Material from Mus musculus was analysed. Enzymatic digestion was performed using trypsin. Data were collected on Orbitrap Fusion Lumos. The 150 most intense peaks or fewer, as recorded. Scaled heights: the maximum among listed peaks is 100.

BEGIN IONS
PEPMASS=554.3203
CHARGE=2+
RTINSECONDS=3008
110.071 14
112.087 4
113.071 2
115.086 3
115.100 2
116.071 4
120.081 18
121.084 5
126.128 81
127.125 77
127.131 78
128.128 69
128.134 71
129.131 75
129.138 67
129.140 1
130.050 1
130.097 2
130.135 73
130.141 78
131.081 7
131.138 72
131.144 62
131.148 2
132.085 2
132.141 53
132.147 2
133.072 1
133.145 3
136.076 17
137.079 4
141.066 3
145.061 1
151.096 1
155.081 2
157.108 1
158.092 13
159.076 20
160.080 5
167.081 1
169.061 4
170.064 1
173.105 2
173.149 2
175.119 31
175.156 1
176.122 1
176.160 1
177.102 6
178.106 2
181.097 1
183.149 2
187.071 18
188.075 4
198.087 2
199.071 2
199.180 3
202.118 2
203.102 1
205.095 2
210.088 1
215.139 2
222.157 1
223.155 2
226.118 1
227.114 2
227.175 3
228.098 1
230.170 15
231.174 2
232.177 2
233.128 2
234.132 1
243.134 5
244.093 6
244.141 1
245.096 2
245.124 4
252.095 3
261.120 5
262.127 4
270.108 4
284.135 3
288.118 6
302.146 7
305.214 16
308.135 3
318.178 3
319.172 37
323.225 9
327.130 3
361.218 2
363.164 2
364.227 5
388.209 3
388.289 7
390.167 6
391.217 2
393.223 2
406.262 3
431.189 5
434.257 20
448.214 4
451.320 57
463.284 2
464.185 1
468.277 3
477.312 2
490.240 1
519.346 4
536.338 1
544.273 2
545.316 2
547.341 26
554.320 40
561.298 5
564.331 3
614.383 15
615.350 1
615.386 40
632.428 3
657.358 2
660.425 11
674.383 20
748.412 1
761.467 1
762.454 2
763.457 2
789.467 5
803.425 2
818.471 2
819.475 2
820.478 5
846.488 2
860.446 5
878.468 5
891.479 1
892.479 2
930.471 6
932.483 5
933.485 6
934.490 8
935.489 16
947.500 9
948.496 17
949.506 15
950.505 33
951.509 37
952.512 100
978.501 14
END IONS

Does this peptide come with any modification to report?
Yes, the peptide carries a TMTpro tag on the N-terminus.

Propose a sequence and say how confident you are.
1. [TMTpro]-ELIEGSR [0.99]

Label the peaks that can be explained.
Imm-R-NH3 at 112.087 | tag reporter at 126.128 | tag reporter at 127.125 | tag reporter at 127.131 | tag reporter at 128.128 | tag reporter at 128.134 | tag reporter at 129.131 | tag reporter at 129.138 | tag reporter at 129.140 | tag reporter at 130.135 | tag reporter at 130.141 | tag reporter at 131.138 | tag reporter at 131.144 | tag reporter at 131.148 | tag reporter at 132.141 | tag reporter at 132.147 | tag reporter at 133.145 | y1-H2O at 157.108 | y1-NH3 at 158.092 | y1 at 175.119 | y1 isotope at 176.122 | y2-H2O at 244.141 | y2-NH3 at 245.124 | y3-NH3 at 302.146 | tag ion at 305.214 | y3 at 319.172 | a1 at 406.262 | y4-NH3 at 431.189 | b1 at 434.257 | y4 at 448.214 | a2 at 519.346 | y5-NH3 at 544.273 | p-H2O 2+ at 545.316 | b2 at 547.341 | p 2+ at 554.320 | y5 at 561.298 | a3 at 632.428 | y6-NH3 at 657.358 | b3 at 660.425 | y6 at 674.383 | b4 at 789.467 | b5 at 846.488